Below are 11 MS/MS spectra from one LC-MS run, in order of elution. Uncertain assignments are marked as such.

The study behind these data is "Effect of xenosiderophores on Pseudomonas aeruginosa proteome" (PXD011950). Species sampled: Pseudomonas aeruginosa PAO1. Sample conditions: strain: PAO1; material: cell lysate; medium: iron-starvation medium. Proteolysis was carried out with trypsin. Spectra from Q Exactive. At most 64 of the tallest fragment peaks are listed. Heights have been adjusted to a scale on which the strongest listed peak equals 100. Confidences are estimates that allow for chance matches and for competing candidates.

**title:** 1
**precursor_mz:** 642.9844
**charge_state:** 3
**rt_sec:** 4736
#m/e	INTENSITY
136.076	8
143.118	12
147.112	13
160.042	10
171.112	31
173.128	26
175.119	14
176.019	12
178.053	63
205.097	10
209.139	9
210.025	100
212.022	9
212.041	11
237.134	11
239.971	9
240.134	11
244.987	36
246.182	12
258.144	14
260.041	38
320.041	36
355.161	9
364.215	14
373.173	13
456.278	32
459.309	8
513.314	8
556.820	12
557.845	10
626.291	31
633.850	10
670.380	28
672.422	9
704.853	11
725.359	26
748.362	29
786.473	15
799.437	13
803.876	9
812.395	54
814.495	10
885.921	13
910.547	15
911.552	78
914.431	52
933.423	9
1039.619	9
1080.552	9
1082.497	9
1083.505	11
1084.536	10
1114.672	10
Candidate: VGFGASGRN(deam)GGQIVNSYSR
Estimated confidence: 0.95
PTMs: deamidation on N9
Monoisotopic mass: 1925.9344 Da
Bonds covered: 9 of 18
Peak identities: 175.119 (y1 +R) | 626.291 (y5) | 725.359 (y6 +V) | 1080.552 (y10) | 704.853 (y13++ +GRN(deam)) | 748.362 (y14++ +S) | 812.395 (y16++ +GA) | 885.921 (y17++ +F) | 914.431 (y18++ +G) | 803.876 (y16-NH3++) | 136.076 (Imm-Y)

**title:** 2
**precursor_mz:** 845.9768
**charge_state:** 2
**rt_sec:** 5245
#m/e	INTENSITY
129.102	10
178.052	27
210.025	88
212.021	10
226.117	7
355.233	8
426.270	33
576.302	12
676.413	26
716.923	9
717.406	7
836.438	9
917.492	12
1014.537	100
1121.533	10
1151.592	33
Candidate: LLQALHPTPAVGGYPR with an M+1 precursor
Estimated confidence: 0.90
PTMs: none
Monoisotopic mass: 1688.9362 Da
Bonds covered: 4 of 15
Peak identities: 1014.537 (y10) | 1151.592 (y11 +H) | 576.302 (y11++) | 355.233 (b3 +LLQ) | 426.270 (b4 +A) | 676.413 (b6 +LH)

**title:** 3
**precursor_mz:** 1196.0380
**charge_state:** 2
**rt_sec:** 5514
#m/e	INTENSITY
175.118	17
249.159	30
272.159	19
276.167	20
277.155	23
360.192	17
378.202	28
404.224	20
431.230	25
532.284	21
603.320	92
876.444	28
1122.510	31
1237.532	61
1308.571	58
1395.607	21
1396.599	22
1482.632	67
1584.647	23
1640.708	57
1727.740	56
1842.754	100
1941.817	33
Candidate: YITAVDSGTSSADMDC(cam)IAQQTR with an M+1 precursor
Estimated confidence: 0.99
PTMs: carbamidomethylation on C16
Monoisotopic mass: 2389.0526 Da
Bonds covered: 17 of 21
Peak identities: 175.118 (y1 +R) | 276.167 (y2 +T) | 404.224 (y3 +Q) | 532.284 (y4 +Q) | 603.320 (y5 +A) | 876.444 (y7 +C(cam)I) | 1122.510 (y9 +MD) | 1237.532 (y10 +D) | 1308.571 (y11 +A) | 1395.607 (y12 +S) | 1482.632 (y13 +S) | 1640.708 (y15 +GT) | 1727.740 (y16 +S) | 1842.754 (y17 +D) | 1941.817 (y18 +V) | 277.155 (b2 +YI) | 378.202 (b3 +T) | 360.192 (b3-H2O) | 431.230 (b4-H2O) | 249.159 (a2) | 272.159 (int TAV) | 1396.599 (y12 iso1)

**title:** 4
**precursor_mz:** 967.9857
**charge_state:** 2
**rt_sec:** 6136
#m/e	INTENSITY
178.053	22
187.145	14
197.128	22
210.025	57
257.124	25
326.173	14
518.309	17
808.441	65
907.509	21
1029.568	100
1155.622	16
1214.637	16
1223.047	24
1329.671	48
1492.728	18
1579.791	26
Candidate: GAQVSYN(deam)GQPVDVTPFVR
Estimated confidence: 0.90
PTMs: deamidation on N7
Monoisotopic mass: 1933.9534 Da
Bonds covered: 7 of 17
Peak identities: 518.309 (y4) | 1029.568 (y9) | 1214.637 (y11 +GQ) | 1329.671 (y12 +N(deam)) | 1492.728 (y13 +Y) | 1579.791 (y14 +S) | 257.124 (b3 +GAQ) | 197.128 (int PV)

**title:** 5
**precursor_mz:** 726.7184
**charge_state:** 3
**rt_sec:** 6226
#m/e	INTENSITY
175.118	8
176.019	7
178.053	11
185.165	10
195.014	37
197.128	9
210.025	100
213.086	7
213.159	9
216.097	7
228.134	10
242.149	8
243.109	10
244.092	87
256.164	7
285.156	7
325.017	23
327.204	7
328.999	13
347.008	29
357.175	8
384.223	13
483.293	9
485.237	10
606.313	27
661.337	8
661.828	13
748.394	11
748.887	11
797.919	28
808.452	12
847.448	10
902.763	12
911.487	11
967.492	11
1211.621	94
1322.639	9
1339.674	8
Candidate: N(deam)QIGAVVGVQPFGGHGLSGTGPK
Estimated confidence: 0.75
Not ruled out: NQ(deam)IGAVVGVQPFGGHGLSGTGPK (0.15)
Peak identities under the best match: 967.492 (y11) | 606.313 (y13++ +PF) | 1339.674 (y14 +Q) | 748.394 (y16++ +GV) | 797.919 (y17++ +V) | 847.448 (y18++ +V) | 911.487 (y20++ +GA) | 244.092 (b2 +N(deam)Q) | 357.175 (b3 +I) | 485.237 (b5 +GA) | 1211.621 (b12) | 384.223 (y4-H2O) | 1322.639 (y14-NH3) | 661.337 (y14-H2O++) | 661.828 (y14-NH3++) | 216.097 (a2) | 228.134 (int VQ) | 242.149 (int QI) | 256.164 (int VVG) | 285.156 (int GVQ) | 327.204 (int GAVV)

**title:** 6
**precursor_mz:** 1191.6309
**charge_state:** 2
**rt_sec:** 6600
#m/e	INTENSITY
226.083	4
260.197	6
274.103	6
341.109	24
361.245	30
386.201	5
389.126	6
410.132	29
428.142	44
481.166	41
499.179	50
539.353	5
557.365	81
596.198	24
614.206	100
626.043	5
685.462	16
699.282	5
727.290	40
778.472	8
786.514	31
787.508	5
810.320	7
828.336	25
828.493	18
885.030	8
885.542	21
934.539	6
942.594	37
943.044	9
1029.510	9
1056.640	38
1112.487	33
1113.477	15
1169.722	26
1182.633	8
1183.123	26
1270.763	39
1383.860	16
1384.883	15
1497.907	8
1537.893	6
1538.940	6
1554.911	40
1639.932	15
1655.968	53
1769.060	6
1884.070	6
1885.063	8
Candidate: AN(-nh3)GDSADITGNLTLNGVTKPVTIK
Estimated confidence: 0.70
Peak identities: 260.197 (y2 +IK) | 361.245 (y3 +T) | 557.365 (y5 +PV) | 685.462 (y6 +K) | 786.514 (y7 +T) | 942.594 (y9 +GV) | 1056.640 (y10 +N) | 1169.722 (y11 +L) | 1270.763 (y12 +T) | 1383.860 (y13 +L) | 1497.907 (y14 +N) | 1554.911 (y15 +G) | 1655.968 (y16 +T) | 828.493 (y16++) | 1769.060 (y17 +I) | 885.030 (y17++) | 1884.070 (y18 +D) | 226.083 (b3 +AN(-nh3)G) | 341.109 (b4 +D) | 428.142 (b5 +S) | 499.179 (b6 +A) | 614.206 (b7 +D) | 727.290 (b8 +I) | 828.336 (b9 +T) | 1112.487 (b12 +GNL) | 539.353 (y5-H2O) | 1537.893 (y15-NH3) | 410.132 (b5-H2O) | 481.166 (b6-H2O) | 596.198 (b7-H2O) | 810.320 (b9-H2O) | 1182.633 (precursor-H2O++) | 1183.123 (precursor-NH3++) | 274.103 (int DSA) | 386.201 (int ITGN) | 1885.063 (y18 iso1)

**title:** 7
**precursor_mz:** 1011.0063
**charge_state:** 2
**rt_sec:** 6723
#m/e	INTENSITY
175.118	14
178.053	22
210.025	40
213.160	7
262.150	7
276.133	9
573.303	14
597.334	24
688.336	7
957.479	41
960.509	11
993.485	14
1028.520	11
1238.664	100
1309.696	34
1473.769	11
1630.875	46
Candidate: FQANSYAPLAPTWGINNR with an M+1 precursor
Estimated confidence: 0.90
PTMs: none
Monoisotopic mass: 2018.9963 Da
Bonds covered: 7 of 17
Peak identities: 175.118 (y1 +R) | 573.303 (y5) | 957.479 (y8 +PTW) | 1028.520 (y9 +A) | 1238.664 (y11 +PL) | 1309.696 (y12 +A) | 276.133 (b2 +FQ)

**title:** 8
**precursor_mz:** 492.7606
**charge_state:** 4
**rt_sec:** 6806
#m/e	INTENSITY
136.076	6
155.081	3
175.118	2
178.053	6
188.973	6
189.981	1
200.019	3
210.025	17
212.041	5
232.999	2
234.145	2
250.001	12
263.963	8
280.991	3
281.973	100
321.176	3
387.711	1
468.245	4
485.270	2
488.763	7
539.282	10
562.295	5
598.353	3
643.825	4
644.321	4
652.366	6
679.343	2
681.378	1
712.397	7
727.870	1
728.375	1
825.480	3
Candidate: VKPGMPAYFTTLSGEGRR with an M+1 precursor
Estimated confidence: 0.90
PTMs: none
Monoisotopic mass: 1966.0095 Da
Bonds covered: 7 of 17
Peak identities: 175.118 (y1 +R) | 387.711 (y7++) | 488.763 (y9++ +TT) | 562.295 (y10++ +F) | 643.825 (y11++ +Y) | 679.343 (y12++ +A) | 727.870 (y13++ +P) | 681.378 (b7) | 136.076 (Imm-Y) | 644.321 (y11++ iso1) | 728.375 (y13++ iso1)

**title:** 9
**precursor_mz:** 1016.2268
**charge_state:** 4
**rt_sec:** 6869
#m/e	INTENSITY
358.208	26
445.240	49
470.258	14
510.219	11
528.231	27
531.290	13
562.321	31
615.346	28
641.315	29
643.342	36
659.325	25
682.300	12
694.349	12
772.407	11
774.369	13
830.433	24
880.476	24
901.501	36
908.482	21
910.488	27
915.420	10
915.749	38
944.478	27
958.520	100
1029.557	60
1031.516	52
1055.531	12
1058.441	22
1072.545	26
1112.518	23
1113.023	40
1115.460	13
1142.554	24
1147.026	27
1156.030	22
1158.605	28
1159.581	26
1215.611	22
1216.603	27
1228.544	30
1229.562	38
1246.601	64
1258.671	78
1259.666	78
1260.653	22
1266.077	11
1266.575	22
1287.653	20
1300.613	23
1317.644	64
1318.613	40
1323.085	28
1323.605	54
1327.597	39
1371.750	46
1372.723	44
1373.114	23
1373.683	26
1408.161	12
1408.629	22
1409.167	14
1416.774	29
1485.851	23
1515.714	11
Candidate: MNAHEVNFDGLVGPTHNYGGLSYGNVASQSNSQAVSNPK with an M+1 precursor
Estimated confidence: 0.75
Not ruled out: MNAHEVNFDGLVGPTHNYGGLSYGN(deam)VASQSNSQAVSNPK (0.15)
Peak identities under the best match: 358.208 (y3 +NPK) | 445.240 (y4 +S) | 615.346 (y6 +AV) | 830.433 (y8 +SQ) | 944.478 (y9 +N) | 1031.516 (y10 +S) | 1159.581 (y11 +Q) | 1246.601 (y12 +S) | 1317.644 (y13 +A) | 659.325 (y13++) | 682.300 (b6) | 1058.441 (b9 +NFD) | 1115.460 (b10 +G) | 1228.544 (b11 +L) | 1327.597 (b12 +V) | 1112.518 (b21++) | 1156.030 (b22++ +S) | 1266.077 (b24++ +YG) | 1323.085 (b25++ +N) | 915.420 (b26+++ +V) | 1408.161 (b27++ +A) | 1515.714 (b29++ +SQ) | 1142.554 (y11-NH3) | 1229.562 (y12-NH3) | 1300.613 (y13-NH3) | 1147.026 (b22-H2O++) | 915.749 (b26+++ iso1) | 1113.023 (b21++ iso1) | 1266.575 (b24++ iso1)

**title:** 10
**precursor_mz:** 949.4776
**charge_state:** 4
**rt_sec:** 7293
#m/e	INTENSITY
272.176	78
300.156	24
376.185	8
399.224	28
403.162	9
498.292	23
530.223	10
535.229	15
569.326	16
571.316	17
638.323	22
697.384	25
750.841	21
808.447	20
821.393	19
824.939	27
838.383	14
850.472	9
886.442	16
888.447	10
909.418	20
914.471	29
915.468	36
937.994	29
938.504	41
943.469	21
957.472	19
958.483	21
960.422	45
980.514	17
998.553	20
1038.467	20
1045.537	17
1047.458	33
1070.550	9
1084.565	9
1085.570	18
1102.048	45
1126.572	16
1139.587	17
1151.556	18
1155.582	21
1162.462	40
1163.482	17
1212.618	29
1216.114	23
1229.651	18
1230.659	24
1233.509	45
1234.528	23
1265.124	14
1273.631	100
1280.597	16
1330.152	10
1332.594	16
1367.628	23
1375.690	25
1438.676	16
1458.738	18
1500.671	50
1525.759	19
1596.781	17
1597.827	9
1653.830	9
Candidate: EAVVVAQPGAVGQQLVGYVVAQEPAVADSPEAQAEC(cam)R with an M+2 precursor
Estimated confidence: 0.80
Peak identities: 535.229 (y4) | 960.422 (y8) | 1047.458 (y9 +S) | 1162.462 (y10 +D) | 1233.509 (y11 +A) | 1332.594 (y12 +V) | 1500.671 (y14 +PA) | 750.841 (y14++) | 300.156 (b3 +EAV) | 399.224 (b4 +V) | 498.292 (b5 +V) | 569.326 (b6 +A) | 697.384 (b7 +Q)

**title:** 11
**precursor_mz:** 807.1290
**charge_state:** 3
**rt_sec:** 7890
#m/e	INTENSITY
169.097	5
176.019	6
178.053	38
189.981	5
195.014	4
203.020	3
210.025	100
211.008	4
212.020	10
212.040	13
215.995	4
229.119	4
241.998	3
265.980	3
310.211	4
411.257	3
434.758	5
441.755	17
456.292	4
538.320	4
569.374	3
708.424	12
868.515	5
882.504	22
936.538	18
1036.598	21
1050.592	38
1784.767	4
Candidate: GVPLVLDAVIDYLPAPSEIPAIR with an M+1 precursor
Estimated confidence: 0.60
Peak identities: 456.292 (y4) | 569.374 (y5 +I) | 882.504 (y8 +PSE) | 441.755 (y8++) | 1050.592 (y10 +PA) | 310.211 (int VPL) | 538.320 (int PLVLD)